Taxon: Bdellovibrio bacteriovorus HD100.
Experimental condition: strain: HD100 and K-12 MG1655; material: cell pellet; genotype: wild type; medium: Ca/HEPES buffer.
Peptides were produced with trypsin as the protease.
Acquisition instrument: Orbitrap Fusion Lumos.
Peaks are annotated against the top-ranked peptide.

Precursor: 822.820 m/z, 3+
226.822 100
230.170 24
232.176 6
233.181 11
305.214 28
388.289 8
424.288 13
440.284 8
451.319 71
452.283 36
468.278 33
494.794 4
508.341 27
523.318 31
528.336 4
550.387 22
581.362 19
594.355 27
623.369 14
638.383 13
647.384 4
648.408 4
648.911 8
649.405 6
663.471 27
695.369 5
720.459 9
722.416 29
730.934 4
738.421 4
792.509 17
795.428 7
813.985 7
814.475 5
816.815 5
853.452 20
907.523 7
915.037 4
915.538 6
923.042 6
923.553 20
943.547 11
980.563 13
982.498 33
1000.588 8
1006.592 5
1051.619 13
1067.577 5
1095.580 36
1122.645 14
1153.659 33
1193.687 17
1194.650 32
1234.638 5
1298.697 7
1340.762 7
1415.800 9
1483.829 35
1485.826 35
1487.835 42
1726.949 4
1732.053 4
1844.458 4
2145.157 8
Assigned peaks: 451.319 (y1); 508.341 (y2); 623.369 (y3); 528.336 (y4²⁺); 649.405 (y6²⁺); 730.934 (y7²⁺); 915.037 (y11²⁺); 943.547 (y12²⁺); 468.278 (b1); 581.362 (b2); 638.383 (b3); 907.523 (b6); 1006.592 (b7); 1298.697 (b9); 722.416 (y7-NH3²⁺); 440.284 (a1); 816.815 (p-H2O³⁺); 305.214 (intact tag); 915.538 (y11²⁺ iso1)
Best hit: [TMTpro]-YLGPATVYEIK[TMTpro]DGK[TMTpro]
How sure: very high, 99%
Calculated monoisotopic mass: 2465.4351 Da | Matched intensity: 28% | Source protein: Uncharacterized protein (Bd0991, Q6MP73) | Residues: 173-186 | Order not shown by the fragments: P4-T6